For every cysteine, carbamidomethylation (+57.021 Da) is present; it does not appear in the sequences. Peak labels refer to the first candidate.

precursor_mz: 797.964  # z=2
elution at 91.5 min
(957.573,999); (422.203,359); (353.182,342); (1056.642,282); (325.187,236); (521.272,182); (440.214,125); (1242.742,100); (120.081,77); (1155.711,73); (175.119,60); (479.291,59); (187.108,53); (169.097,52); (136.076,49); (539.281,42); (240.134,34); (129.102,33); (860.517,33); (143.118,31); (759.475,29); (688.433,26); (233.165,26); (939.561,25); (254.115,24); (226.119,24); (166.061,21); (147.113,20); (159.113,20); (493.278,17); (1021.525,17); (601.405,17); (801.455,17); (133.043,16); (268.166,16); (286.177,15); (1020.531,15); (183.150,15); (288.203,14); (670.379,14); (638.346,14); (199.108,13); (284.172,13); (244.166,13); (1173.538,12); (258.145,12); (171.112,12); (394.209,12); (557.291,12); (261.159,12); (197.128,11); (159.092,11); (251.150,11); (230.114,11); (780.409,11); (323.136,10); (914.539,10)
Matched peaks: y1 (175.119), y2 (288.203), y5 (601.405), y6 (688.433), y7 (759.475), y8 (860.517), y9 (957.573), y9(2+) (479.291), y10 (1056.642), y11 (1155.711), y12 (1242.742), b3 (254.115), b4 (353.182), b5 (440.214), b6 (539.281), b7 (638.346), y9-H2O (939.561), b5-H2O (422.203), b6-H2O (521.272), a3 (226.119), a4 (325.187), int. AV-CO (143.118), int. VS-CO (159.113), int. VS-H2O (169.097), int. AV (171.112), int. VS (187.108), int. VP (197.128), int. PT (199.108), int. AVS-H2O (240.134), int. AVS (258.145), int. VSV-H2O (268.166), int. VSV (286.177), int. PTASSL (557.291)
Leading candidate: [-17.0265]-QAAVSVVPTASSLIIR
Posterior probability: 99%
Close rivals: nothing close
Modified residues: cyclisation to pyroglutamate on the N-terminus
Chemical formula: C71H123N19O22
Calculated monoisotopic mass: 1593.9090 Da
Bonds covered: 11 of 15
Order not shown by the fragments: Q1-A3, S12-I14

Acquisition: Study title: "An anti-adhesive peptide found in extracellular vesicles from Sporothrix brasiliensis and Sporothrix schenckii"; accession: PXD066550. The sample is from Sporothrix sp. For digestion, trypsin was used. Acquisition: HCD on Orbitrap Exploris 480.